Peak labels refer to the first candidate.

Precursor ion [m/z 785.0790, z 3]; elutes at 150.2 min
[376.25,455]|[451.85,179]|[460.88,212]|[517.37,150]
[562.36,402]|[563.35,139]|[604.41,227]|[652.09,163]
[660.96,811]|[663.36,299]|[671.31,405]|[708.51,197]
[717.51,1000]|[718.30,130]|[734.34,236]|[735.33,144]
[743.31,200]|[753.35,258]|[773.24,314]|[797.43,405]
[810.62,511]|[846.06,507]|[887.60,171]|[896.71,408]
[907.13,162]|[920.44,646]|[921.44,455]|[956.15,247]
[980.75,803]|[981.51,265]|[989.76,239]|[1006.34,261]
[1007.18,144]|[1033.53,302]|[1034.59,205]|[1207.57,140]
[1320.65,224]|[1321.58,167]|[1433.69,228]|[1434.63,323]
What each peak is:
y1	376.25
y2	562.36
y3	663.36
y4	734.34
y5	920.44
y5++	460.88
y6	1033.53
y6++	517.37
b10	1207.57
b10++	604.41
b11	1320.65
b11++	660.96
b12	1433.69
b12++	717.51
b13++	810.62
b14++	846.06
b15++	896.71
b16++	989.76
b11-H2O++	652.09
b15-H2O++	887.60
b16-H2O++	980.75
b12-H2O++ or y10-NH3++	708.51
y2 isotope	563.35
y4 isotope	735.33
y6 isotope	1034.59
b11 isotope	1321.58
Candidate sequences: {"(+229.16)-ASTPN(+0.98)GYDNGIIWATWK(+229.16)": "strong"}
Mods: a TMT 6/10/11-plex tag on the N-terminus, deamidation on N5 and a TMT 6/10/11-plex tag on K17
Molecular formula: C103[13C]8H163N23[15N]2O31
Error: -0.2 ppm
Bonds covered: 7 of 16
Protein match: Fibrinogen gamma chain (FGG, P02679)
Neutral mass: 2352.215 Da
Order not shown by the fragments: A1-G10

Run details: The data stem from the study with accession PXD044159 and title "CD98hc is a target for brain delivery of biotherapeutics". The sample material stems from Homo sapiens. For digestion, trypsin was used. How were the spectra acquired? On Orbitrap Fusion, using CID. Fragment masses are of low resolution, good to about 0.5 m/z.